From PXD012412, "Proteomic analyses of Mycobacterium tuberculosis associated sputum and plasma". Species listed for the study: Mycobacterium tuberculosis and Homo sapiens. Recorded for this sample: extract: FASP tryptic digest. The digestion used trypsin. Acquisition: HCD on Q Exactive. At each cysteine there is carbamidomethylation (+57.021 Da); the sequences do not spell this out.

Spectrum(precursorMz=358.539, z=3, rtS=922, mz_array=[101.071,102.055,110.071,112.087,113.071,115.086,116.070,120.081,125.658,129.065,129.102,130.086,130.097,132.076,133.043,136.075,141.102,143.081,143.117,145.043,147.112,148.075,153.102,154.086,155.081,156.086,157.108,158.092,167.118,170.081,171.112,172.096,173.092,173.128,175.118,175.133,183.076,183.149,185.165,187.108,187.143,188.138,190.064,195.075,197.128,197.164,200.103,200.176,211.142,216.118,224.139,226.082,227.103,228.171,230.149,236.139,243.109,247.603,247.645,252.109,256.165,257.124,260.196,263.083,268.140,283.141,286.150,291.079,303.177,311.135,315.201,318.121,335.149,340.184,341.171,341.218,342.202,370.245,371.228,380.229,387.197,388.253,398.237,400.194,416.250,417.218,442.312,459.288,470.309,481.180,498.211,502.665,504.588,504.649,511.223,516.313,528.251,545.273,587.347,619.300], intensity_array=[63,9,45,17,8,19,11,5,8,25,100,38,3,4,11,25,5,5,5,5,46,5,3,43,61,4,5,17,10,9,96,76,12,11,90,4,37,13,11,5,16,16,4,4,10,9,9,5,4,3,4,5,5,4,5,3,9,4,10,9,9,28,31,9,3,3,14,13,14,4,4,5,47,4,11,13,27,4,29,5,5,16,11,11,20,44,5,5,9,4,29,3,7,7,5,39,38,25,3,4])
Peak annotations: 175.118 [y1] | 303.177 [y2] | 417.218 [y3] | 545.273 [y4] | 228.171 [b2] | 315.201 [b3] | 416.250 [b4] | 157.108 [y1-18] | 158.092 [y1-17] | 286.150 [y2-17] | 400.194 [y3-17] | 528.251 [y4-17] | 211.142 [b2-17] | 398.237 [b4-18] | 256.165 [b5-18^2] | 200.176 [a2] | 388.253 [a4] | 101.071 [imm(Q)] | 112.087 [imm(R-17)]
Candidates, best first:
1) KVSTLQNQR (very strong)
Mods: none | Elemental formula: C44H80N16O15 | Theoretical neutral mass: 1072.5989 Da | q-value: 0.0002 | Taxon: Homo sapiens